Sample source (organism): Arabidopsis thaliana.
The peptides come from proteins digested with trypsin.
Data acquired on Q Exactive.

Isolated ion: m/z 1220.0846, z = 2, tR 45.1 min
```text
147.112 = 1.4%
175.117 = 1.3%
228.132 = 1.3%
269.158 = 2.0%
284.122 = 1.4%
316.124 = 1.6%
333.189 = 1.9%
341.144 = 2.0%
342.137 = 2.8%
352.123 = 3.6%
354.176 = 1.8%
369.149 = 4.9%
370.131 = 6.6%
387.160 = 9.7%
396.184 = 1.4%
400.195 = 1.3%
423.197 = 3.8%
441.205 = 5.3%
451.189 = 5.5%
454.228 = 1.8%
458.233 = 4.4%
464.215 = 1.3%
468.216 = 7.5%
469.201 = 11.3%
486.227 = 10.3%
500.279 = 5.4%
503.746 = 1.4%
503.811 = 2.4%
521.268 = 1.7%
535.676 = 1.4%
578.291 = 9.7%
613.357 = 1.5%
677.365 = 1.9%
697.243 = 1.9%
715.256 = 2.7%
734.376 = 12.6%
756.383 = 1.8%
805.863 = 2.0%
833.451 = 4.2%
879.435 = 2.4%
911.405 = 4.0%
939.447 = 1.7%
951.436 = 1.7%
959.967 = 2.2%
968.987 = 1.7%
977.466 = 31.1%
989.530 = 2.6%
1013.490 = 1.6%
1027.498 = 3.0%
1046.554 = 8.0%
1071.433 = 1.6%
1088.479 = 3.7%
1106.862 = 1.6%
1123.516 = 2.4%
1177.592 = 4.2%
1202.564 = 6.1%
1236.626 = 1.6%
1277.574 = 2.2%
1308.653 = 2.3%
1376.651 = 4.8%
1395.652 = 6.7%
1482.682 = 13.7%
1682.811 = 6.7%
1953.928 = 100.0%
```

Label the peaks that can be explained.
mz,ion
147.112,y1
316.124,b4
333.189,y2
369.149,b5-H2O
370.131,b5-NH3
387.160,b5
458.233,a6
468.216,b6-H2O
469.201,b6-NH3
486.227,b6
521.268,y4
578.291,y5
677.365,y6
734.376,y7
833.451,y8
939.447,b11-H2O
977.466,y20^2
989.530,y10
1046.554,y11
1177.592,y12
1308.653,y13
1395.652,y14
1482.682,y15
1682.811,y17
1953.928,y20

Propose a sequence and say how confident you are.
GGNSAVPSSSISSMMGGVVGVGSTWK
P(correct): 99%

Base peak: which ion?
That peak, m/z 1953.928, is y20: the last 20 residues (PSSSISSMMGGVVGVGSTWK), charge 1+.

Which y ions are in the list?
y1, y2, y4, y5, y6, y7, y8, y10, y11, y12, y13, y14, y15, y17 and y20.